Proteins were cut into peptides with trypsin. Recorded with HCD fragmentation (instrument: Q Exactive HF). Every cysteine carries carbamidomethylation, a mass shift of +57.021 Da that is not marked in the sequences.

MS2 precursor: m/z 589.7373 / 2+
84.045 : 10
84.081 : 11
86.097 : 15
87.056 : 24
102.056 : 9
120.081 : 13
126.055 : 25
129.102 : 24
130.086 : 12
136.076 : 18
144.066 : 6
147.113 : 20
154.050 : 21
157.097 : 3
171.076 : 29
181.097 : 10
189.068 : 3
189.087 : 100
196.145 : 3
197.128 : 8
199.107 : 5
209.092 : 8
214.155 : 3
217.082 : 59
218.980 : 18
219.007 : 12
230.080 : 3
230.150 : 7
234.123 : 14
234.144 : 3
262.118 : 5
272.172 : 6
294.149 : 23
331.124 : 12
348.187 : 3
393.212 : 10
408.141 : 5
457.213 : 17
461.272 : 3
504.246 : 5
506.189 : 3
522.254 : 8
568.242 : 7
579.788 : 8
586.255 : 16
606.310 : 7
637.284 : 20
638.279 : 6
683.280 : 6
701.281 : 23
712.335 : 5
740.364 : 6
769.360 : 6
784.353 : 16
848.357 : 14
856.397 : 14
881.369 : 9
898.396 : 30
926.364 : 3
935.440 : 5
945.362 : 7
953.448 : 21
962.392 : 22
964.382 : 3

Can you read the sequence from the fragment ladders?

The precursor at m/z 589.7373 with charge 2+ has a neutral mass of 1177.460 Da.

Starting from water plus a proton (19.018), the y series reads from the C-terminus:
y1 147.113: +128.095 = K
y2 294.149: +147.036 = M(+15.99)
y3 457.213: +163.064 = Y
y4 586.255: +129.042 = E
y5 701.281: +115.026 = D
y6 848.357: +147.076 = F
y7 962.392: +114.035 = N
Step from the last y ion to MH+: 216.08 = a gap that fits D + T, or E + S (order open)

Start at 1.007 (a proton) and follow the b series from the N-terminus:
b2 217.082: +216.075 = a gap that fits D + T, or E + S (order open)
b3 331.124: +114.042 = N

That gives {216.075}NFDEYM(+15.99)K; these steps do not settle the rest.

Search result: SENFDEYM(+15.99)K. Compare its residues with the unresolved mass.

216.075: SE, 216.075 by calculation
Whole peptide: calculated 1177.460 Da, measured 1177.460.

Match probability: 99%
Labelled peaks: 147.113 y1, 294.149 y2, 457.213 y3, 586.255 y4, 701.281 y5, 848.357 y6, 962.392 y7, 217.082 b2, 331.124 b3, 129.102 y1-H2O, 130.086 y1-NH3, 230.150 y2-CH4SO, 393.212 y3-CH4SO, 522.254 y4-CH4SO, 568.242 y4-H2O, 637.284 y5-CH4SO, 784.353 y6-CH4SO, 898.396 y7-CH4SO, 945.362 y7-NH3, 189.087 a2, 234.123 int. NF-CO, 262.118 int. NF, 408.141 int. DEY, 506.189 int. ENFD, 84.045 imm E-H2O, 84.081 imm K-NH3, 87.056 imm N, 102.056 imm E, 120.081 imm F, 136.076 imm Y